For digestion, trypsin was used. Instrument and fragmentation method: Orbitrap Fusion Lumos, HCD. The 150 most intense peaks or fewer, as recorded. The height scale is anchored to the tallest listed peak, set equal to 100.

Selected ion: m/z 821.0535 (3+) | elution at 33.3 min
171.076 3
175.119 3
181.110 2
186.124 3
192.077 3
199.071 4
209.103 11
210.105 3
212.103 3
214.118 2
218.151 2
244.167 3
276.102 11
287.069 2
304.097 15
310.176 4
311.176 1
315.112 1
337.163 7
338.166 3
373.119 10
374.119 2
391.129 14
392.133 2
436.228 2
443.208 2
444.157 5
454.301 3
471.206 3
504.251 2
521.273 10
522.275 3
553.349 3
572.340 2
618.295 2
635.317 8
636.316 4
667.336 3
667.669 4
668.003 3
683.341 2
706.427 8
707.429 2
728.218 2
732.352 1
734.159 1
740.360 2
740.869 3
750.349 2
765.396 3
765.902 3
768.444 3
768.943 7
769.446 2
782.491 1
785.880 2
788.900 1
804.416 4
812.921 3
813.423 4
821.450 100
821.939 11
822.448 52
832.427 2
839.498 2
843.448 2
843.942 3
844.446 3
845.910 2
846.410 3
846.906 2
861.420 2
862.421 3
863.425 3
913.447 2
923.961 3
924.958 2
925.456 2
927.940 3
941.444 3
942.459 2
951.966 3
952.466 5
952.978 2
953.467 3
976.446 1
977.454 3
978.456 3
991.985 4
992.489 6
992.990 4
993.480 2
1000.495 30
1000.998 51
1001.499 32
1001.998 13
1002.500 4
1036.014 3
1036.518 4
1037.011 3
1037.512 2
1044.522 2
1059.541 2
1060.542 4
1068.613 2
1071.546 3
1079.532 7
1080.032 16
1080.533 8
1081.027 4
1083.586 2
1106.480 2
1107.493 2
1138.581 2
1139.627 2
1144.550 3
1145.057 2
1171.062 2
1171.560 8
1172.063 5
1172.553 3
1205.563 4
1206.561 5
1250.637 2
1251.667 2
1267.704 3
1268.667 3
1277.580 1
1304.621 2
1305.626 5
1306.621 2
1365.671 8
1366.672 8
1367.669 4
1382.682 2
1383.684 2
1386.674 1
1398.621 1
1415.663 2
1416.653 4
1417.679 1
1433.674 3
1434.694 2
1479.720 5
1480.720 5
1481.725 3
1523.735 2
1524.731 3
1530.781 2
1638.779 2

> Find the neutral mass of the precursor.
With 1.00728 as the proton mass, (m/z − 1.00728) × 3 = 2460.139 Da.

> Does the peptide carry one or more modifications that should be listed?
Yes. Modification(s): carbamidomethylation on C1, methylation on E2 and carbamidomethylation on C7.

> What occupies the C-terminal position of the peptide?
Lysine, written K.

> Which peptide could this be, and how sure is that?
1. C(cam)E(me)SAPGC(cam)GVWQRPVIDNPNYK (fairly high)

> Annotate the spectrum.
a2 276.102 | b2 304.097 | y2 310.176 | y2+i 311.176 | int. PGC(cam) 315.112 | b3-H2O 373.119 | b3-H2O+i 374.119 | b3 391.129 | b3+i 392.133 | b4-H2O 444.157 | int. PGC(cam)GV 471.206 | y4-NH3 504.251 | y4 521.273 | y4+i 522.275 | y5-NH3 618.295 | y5 635.317 | y5+i 636.316 | y6 750.349 | y12^2 765.396 | y12^2+i 765.902 | y14^2 843.448 | y16^2 951.966 | y16^2+i 952.466 | y17-NH3^2 991.985 | y17-NH3^2+i 992.489 | y17-NH3^2+2i 992.990 | y17^2 1000.495 | y17^2+i 1000.998 | y17^2+2i 1001.499 | y17^2+3i 1001.998 | y18^2 1036.014 | y18^2+i 1036.518 | y18^2+2i 1037.011 | y18^2+3i 1037.512 | y9 1059.541 | y19^2 1079.532 | y19^2+i 1080.032 | y19^2+2i 1080.533 | y19^2+3i 1081.027

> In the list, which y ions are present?
y2, y4, y5, y6, y9, y12, y14, y16, y17, y18 and y19.